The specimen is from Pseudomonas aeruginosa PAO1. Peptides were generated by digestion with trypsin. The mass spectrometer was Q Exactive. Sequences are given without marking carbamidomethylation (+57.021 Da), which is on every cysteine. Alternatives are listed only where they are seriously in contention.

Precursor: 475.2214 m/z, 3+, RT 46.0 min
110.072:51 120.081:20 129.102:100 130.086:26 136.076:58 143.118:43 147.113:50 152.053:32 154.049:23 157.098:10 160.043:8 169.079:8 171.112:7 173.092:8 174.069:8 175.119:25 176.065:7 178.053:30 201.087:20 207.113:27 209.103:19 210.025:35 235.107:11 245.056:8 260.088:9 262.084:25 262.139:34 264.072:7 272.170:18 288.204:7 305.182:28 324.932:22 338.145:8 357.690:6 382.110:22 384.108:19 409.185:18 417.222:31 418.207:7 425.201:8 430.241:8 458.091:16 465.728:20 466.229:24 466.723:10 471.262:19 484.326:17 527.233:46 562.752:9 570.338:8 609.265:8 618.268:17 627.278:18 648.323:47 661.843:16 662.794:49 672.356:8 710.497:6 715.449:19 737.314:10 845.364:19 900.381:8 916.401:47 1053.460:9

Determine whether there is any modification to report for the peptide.
Modifications to report: none.

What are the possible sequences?
VAEAHAEQYYDK (99%)

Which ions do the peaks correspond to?
110.072 -> imm(H) | 129.102 -> y1-H2O | 130.086 -> y1-NH3 | 136.076 -> imm(Y) | 143.118 -> a2 | 147.113 -> y1 | 171.112 -> b2 | 262.139 -> y2 | 338.145 -> int. EAH | 409.185 -> int. AEAH | 425.201 -> y3 | 527.233 -> y8++ | 562.752 -> y9++ | 618.268 -> y10-H2O++ | 627.278 -> y10++ | 662.794 -> y11++ | 845.364 -> y6 | 916.401 -> y7 | 1053.460 -> y8

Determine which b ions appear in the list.
b2.

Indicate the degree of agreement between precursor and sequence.
The calculated m/z comes out at 475.2211, for an error of +0.6 ppm.

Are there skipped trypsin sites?
None.